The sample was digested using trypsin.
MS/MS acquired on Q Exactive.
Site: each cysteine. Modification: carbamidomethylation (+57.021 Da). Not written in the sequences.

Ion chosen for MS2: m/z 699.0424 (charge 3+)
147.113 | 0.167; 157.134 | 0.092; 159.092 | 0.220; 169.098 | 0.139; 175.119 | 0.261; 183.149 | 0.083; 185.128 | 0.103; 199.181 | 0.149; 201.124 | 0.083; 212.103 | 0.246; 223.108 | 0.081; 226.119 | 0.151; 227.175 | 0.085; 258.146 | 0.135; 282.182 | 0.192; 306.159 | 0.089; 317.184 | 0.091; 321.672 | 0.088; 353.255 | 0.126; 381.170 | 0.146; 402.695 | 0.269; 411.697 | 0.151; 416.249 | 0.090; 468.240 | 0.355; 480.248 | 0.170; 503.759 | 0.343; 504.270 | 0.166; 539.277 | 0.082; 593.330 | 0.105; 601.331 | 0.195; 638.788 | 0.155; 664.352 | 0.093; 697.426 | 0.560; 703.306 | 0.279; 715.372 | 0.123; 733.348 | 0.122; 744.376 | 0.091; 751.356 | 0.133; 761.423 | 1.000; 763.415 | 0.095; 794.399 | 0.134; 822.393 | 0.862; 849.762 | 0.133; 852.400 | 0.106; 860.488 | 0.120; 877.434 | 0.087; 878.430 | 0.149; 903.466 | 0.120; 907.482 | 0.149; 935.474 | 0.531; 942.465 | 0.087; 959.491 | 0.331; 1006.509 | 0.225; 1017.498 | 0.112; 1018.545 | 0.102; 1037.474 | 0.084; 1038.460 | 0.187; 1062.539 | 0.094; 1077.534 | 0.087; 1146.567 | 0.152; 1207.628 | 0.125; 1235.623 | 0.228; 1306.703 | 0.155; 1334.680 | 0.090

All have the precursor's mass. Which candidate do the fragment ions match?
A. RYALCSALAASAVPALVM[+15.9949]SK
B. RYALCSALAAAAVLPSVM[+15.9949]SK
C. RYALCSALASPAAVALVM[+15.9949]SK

RYALCSALAASAVPALVM[+15.9949]SK, choice A. Matched fragment ions of the b and y series: 17 for A, 12 for B and 10 for C.

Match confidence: 0.99
Peak identities:
147.113 → y1
157.134 → AL-CO internal
169.098 → PA internal
185.128 → AL internal
258.146 → SAV internal
282.182 → PAL internal
402.695 → b7-H2O++
411.697 → b7++
416.249 → y4-CH4SO
468.240 → b8++
480.248 → y4
503.759 → b9++
539.277 → b10++
593.330 → y5
697.426 → y7-CH4SO
733.348 → b6-H2O
751.356 → b6
761.423 → y7
794.399 → a7
822.393 → b7
860.488 → y8
907.482 → a8
935.474 → b8
1006.509 → b9
1018.545 → y10
1077.534 → b10
1146.567 → b11-H2O
1207.628 → a12
1235.623 → b12
1334.680 → b13